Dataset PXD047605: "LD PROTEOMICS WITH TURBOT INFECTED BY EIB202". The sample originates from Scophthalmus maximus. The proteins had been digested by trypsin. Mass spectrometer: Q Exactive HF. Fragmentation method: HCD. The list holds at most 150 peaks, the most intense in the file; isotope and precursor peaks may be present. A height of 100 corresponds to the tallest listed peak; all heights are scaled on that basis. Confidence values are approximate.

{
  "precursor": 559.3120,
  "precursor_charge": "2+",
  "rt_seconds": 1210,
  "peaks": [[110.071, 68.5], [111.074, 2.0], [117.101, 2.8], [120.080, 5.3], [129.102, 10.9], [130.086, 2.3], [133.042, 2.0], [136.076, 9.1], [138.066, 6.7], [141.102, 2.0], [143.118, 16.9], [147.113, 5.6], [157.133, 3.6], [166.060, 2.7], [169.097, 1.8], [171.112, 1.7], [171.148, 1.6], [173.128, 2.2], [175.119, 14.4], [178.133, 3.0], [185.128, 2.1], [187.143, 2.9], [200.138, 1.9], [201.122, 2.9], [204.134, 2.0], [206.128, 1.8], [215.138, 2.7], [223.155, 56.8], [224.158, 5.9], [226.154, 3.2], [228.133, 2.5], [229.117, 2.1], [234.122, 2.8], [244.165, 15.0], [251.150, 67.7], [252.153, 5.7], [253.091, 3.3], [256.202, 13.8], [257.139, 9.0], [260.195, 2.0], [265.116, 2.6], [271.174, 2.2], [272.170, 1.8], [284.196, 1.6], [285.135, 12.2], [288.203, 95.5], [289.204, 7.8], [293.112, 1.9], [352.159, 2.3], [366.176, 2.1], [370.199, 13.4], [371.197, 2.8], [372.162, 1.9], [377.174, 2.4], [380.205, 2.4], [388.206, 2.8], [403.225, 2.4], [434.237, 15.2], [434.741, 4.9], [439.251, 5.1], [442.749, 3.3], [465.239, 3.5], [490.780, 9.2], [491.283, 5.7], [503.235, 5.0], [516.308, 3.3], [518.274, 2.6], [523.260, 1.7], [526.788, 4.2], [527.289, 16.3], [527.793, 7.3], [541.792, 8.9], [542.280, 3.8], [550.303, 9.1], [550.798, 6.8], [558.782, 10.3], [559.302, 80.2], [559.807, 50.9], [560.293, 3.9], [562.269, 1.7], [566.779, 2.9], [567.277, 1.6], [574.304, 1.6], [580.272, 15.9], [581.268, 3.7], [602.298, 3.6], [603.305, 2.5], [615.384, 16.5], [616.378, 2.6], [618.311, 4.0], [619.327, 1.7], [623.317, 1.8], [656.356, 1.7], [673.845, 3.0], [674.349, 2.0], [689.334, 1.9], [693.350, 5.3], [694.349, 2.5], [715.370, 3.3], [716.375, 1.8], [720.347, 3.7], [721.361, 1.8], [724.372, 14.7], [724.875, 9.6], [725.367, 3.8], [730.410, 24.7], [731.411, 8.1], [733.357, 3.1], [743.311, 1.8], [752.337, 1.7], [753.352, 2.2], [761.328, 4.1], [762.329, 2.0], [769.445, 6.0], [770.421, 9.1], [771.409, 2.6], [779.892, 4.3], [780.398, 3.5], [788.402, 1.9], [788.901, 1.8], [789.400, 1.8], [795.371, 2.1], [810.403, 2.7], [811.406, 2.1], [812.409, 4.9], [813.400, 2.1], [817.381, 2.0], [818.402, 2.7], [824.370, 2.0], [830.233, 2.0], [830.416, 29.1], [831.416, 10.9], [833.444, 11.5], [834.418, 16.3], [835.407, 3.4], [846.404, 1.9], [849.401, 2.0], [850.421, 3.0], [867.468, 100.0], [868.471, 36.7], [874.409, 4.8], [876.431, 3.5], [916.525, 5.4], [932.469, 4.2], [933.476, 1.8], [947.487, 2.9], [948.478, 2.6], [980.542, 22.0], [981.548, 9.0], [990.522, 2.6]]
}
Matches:
* HLHDVLDLR	very high
Modified residues: none
Chemical formula: C49H80N16O14
Calculated mass: 1116.6040 Da
Precursor mass error: +4.9 ppm
Bond coverage: 7 of 8
Measured neutral mass: 1116.609 Da
Fragment matches: y1 175.119; y2 288.203; y4 516.308; y5 615.384; y6 730.410; y7 867.468; y7^2 434.237; y8^2 490.780; b2 251.150; b3 388.206; b4 503.235; b5 602.298; b7 830.416; y2-NH3 271.174; b3-H2O 370.199; b7-H2O 812.409; a2 223.155; precursor-H2O^2 550.303; LD-CO internal 201.122; LD internal 229.117; HD internal 253.091; HDV internal 352.159; LHD internal 366.176; imm. H 110.071; imm. H iso1 111.074; a2 iso1 224.158; b2 iso1 252.153; y2 iso1 289.204; y7^2 iso1 434.741; y8^2 iso1 491.283; b5 iso1 603.305; y6 iso1 731.411; b7 iso1 831.416; y7 iso1 868.471